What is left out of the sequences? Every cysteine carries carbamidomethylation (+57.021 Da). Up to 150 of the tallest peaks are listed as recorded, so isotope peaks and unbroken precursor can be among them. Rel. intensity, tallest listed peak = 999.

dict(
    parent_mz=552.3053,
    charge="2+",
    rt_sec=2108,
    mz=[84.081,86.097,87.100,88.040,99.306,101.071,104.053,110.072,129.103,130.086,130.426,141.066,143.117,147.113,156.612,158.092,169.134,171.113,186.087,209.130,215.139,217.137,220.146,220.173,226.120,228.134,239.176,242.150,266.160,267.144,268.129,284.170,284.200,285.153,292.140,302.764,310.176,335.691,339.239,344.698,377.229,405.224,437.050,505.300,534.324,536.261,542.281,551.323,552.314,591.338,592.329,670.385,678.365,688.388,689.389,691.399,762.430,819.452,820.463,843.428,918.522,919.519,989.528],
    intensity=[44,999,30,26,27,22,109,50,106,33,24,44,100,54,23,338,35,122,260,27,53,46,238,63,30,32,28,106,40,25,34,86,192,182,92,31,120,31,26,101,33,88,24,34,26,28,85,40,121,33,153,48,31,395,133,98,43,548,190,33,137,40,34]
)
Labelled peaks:
147.113 y1 +K
505.300 y5
592.329 y6 +S
691.399 y7 +V
762.430 y8 +A
819.452 y9 +G
918.522 y10 +V
186.087 b2 +NA
285.153 b3 +V
129.103 y1-H2O
130.086 y1-NH3
267.144 b3-H2O
268.129 b3-NH3
158.092 a2
228.134 internal AVG
84.081 immonium K-NH3
820.463 y9 isotope
919.519 y10 isotope
Candidate: NAVGAVSSATVK [0.99]
Modified residues: none
Elemental formula: C46H82N14O17
Theoretical neutral mass: 1102.5982 Da
Mass error: -2.0 ppm
Explained intensity: 37%
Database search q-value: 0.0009
From protein: Mitochondrial import receptor subunit TOM22 homolog (mge, Q9VZL1)
Residues: 69-80
Neutral mass: 1102.596 Da
Residues the ladder does not order: N1-A2, S8-V11

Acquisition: The sample originates from Drosophila melanogaster. Sample conditions: material: flight muscle. The proteins had been digested by trypsin. Data were collected with HCD fragmentation on Q Exactive HF.